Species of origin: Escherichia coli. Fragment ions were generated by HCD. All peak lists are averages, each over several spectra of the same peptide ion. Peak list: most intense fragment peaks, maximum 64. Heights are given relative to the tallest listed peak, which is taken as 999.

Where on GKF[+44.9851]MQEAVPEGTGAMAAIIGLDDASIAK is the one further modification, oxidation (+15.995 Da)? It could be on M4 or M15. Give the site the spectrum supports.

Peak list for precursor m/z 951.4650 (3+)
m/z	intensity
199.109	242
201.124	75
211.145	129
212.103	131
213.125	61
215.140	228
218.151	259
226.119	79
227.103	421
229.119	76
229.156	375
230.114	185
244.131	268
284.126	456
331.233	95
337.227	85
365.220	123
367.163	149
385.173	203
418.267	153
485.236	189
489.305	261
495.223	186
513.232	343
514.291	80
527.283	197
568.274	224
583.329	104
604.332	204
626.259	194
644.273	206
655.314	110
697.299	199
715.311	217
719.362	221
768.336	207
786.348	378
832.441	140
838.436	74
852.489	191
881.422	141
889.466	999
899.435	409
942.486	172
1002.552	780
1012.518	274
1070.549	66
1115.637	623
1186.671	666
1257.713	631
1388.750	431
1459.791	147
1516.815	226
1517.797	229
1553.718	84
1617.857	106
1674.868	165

The modification is placed on M4, which gives GKF[+44.9851]M[+15.9949]QEAVPEGTGAMAAIIGLDDASIAK. The modification must be on M4, not on M15, to fit b13 2+ at 697.299, y14 at 1388.750 and y16 at 1516.815.

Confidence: highly likely
What each peak is:
ion	m/z
y9	889.466
y10	1002.552
y12	1186.671
y13	1257.713
y11	1115.637
internal PEG	284.126
y14	1388.750
internal PE	227.103
internal PEGTGA	513.232
y5	489.305
y2	218.151
internal PE-CO	199.109
y16 M+1	1517.797
y16	1516.815
y7	719.362
y6	604.332
internal PEGT	385.173
b13 2+	697.299
internal TGA	230.114
y20-NH3 2+	942.486
y18	1674.868
y4	418.267
y15	1459.791
y8	832.441
internal TGA-H2O	212.103
y17	1617.857
y3	331.233
internal LD	229.119
y2-NH3	201.124